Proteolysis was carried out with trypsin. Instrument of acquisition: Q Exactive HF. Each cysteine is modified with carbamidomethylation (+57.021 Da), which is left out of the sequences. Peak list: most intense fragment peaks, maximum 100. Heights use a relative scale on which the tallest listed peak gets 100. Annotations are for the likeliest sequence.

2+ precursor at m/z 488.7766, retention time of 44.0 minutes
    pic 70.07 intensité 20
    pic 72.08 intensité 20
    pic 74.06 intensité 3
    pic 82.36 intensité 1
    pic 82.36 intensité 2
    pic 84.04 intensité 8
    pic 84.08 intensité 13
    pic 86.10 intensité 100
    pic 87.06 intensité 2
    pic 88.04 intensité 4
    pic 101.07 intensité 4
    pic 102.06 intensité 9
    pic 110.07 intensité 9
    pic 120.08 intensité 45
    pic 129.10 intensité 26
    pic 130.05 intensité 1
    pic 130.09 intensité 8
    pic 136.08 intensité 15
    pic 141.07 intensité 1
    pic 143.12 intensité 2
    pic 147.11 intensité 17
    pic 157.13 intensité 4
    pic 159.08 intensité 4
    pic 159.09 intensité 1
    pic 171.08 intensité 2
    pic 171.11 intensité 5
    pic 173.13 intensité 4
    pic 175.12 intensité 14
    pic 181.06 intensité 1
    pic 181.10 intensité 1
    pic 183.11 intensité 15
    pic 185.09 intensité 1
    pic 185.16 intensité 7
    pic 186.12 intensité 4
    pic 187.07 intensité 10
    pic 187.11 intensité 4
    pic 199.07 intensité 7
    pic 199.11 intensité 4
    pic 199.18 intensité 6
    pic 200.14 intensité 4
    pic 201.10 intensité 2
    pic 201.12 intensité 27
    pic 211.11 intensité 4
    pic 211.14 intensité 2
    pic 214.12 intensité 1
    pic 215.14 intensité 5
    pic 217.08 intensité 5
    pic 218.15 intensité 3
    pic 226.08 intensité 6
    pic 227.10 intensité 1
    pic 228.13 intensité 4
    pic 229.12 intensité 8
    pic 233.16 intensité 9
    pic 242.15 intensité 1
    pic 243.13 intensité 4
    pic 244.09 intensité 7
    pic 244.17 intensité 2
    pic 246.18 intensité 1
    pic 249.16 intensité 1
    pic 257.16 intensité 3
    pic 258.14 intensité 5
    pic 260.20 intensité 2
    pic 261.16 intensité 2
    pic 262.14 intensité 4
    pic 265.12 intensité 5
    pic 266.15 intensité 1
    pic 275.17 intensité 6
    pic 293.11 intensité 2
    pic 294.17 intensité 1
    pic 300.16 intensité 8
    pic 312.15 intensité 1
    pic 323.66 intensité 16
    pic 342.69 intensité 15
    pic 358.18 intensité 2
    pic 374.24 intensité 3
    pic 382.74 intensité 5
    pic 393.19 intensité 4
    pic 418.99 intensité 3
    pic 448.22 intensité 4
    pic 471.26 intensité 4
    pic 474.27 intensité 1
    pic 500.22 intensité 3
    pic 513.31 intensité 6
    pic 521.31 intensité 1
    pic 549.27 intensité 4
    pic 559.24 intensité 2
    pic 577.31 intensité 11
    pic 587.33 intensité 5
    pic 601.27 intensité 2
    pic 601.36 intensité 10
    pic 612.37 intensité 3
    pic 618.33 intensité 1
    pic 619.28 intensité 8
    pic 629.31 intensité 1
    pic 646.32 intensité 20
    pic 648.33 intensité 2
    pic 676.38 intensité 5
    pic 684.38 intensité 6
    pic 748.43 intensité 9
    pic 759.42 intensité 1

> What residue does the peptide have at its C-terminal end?
Lysine, symbol K.

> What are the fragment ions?
147.11 is y1 | 275.17 is y2 | 374.24 is y3 | 601.36 is y5 | 748.43 is y6 | 229.12 is b2 | 129.10 is y1-H2O | 130.09 is y1-NH3 | 257.16 is y2-H2O | 258.14 is y2-NH3 | 211.11 is b2-H2O | 358.18 is b3-H2O | 471.26 is b4-H2O | 102.06 is a1 | 201.12 is a2 | 186.12 is int(NV-CO) | 200.14 is int(LN-CO) | 214.12 is int(NV) | 228.13 is int(LN) | 233.16 is int(FL-CO) | 261.16 is int(FL) | 72.08 is immonium V | 84.04 is immonium E-H2O | 84.08 is immonium K-NH3 | 86.10 is immonium L/I | 87.06 is immonium N | 101.07 is immonium Q | 120.08 is immonium F

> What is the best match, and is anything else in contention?
EVFLNVQK (confident, 98%)